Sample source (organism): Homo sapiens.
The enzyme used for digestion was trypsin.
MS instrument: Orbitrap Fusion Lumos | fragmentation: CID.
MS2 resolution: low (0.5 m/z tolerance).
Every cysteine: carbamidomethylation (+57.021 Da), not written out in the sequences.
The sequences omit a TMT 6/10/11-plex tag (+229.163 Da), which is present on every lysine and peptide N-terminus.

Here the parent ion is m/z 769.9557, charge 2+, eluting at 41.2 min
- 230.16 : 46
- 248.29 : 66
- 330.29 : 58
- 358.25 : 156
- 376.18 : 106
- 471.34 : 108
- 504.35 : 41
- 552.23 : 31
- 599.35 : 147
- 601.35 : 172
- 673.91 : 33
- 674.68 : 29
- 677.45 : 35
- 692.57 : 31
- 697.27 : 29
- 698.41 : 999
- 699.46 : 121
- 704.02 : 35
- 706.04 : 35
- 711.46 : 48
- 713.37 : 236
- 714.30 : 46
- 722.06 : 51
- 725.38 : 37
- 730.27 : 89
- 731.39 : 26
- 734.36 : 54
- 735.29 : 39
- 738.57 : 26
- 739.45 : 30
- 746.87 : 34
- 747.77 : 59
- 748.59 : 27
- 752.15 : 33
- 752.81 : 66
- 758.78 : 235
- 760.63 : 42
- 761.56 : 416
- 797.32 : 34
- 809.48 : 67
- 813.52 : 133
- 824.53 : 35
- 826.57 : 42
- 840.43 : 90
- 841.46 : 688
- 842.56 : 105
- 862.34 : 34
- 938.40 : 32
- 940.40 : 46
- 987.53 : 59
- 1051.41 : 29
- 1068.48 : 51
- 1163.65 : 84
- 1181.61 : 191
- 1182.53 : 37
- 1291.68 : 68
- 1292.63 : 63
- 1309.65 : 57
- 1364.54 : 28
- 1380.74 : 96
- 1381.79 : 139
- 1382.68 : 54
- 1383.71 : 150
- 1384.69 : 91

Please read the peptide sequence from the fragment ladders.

The precursor ion (m/z 769.9557, charge 2+) has a neutral mass of 1537.897 Da.

y series from the C-terminal end, starting value H2O + H+ (19.018):
y1 376.18: +357.16 = K(+229.16)
y2 504.35: +128.17 = Q
y3 601.35: +97.00 = P
y4 698.41: +97.06 = P
y5 826.57: +128.16 = Q
y7 1068.48: +241.91 = a gap consistent with E + L/I, or N + Q
y8 1181.61: +113.13 = L/I
Going from the last y ion to the whole peptide (MH+): 357.29 = Q with the terminal +229.16

Series: b; read from: N-terminus; start: a proton (1.007):
b1 358.25: +357.24 = Q with the terminal +229.16
b2 471.34: +113.09 = L/I
b3 599.35: +128.01 = Q
b4 713.37: +114.02 = N
b5 841.46: +128.09 = Q
b6 938.40: +96.94 = P
b8 1163.65: +225.25 = a gap consistent with P + Q
Spacing between the final b ion and MH+ minus water: 357.24 = K(+229.16)

Peptide matched to the spectrum: QLQNQPPQK, computed mass 1537.898 Da. The ladders do not distinguish L from I.

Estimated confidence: 99%
Assigned peaks: 330.29 (a1); 358.25 (b1); 376.18 (y1); 471.34 (b2); 504.35 (y2); 599.35 (b3); 601.35 (y3); 698.41 (y4); 699.46 (y4 isotope); 713.37 (b4); 714.30 (b4 isotope); 809.48 (y5-NH3); 813.52 (a5); 824.53 (b5-NH3); 826.57 (y5); 841.46 (b5); 842.56 (b5 isotope); 938.40 (b6); 1068.48 (y7); 1163.65 (b8); 1181.61 (y8); 1182.53 (y8 isotope)